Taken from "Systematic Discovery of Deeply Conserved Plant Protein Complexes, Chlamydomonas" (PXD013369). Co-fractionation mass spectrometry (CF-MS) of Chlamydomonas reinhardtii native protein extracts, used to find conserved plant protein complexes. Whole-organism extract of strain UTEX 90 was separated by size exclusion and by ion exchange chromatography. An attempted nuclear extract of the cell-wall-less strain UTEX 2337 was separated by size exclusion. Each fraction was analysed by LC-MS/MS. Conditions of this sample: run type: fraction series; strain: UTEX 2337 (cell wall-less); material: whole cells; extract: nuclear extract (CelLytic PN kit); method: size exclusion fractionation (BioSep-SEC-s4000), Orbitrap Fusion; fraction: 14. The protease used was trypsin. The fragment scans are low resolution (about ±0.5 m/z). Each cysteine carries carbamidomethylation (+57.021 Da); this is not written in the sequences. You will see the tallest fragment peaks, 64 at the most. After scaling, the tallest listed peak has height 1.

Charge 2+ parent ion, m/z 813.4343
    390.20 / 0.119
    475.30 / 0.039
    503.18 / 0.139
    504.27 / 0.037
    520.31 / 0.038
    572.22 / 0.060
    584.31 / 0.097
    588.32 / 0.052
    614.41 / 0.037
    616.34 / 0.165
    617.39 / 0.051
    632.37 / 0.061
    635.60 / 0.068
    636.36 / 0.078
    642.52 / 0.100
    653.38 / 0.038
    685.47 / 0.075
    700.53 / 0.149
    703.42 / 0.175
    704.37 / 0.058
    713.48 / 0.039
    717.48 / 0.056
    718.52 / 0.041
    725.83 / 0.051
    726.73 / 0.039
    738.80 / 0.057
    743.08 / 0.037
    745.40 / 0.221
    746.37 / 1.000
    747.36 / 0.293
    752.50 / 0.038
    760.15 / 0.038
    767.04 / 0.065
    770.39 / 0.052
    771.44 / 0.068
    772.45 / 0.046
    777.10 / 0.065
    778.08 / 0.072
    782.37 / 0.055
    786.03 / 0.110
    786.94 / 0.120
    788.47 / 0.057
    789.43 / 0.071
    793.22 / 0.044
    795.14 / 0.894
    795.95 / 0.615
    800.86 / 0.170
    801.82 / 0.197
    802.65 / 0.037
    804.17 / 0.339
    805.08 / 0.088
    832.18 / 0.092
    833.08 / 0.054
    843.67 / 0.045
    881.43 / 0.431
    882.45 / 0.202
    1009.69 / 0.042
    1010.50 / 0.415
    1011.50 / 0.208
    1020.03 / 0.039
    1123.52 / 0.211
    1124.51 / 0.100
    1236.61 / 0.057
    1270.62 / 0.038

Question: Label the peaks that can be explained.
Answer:
584.31,y4
881.43,y7
1010.50,y8
1123.52,y9
1236.61,y10
700.53,y11^2
390.20,b3
503.18,b4
616.34,b5
745.40,b6
475.30,a4
588.32,a5
788.47,a7
804.17,precursor-H2O^2
504.27,b4 13C
617.39,b5 13C
882.45,y7 13C
1011.50,y8 13C
1124.51,y9 13C

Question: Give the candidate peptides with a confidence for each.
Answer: LLYLLEAPEYVM[Oxidation]R
Reliability: 0.99

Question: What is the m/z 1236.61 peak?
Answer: What appears at m/z 1236.61 is y10, namely the last 10 residues (LLEAPEYVMR), charge 1+.

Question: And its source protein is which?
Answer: EF-hand domain-containing protein (CHLRE_09g402404v5, A0A2K3DF31), residues 6 to 18.

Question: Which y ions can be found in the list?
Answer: y4, y7, y8, y9, y10 and y11.

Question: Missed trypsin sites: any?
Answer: Missed sites: 0.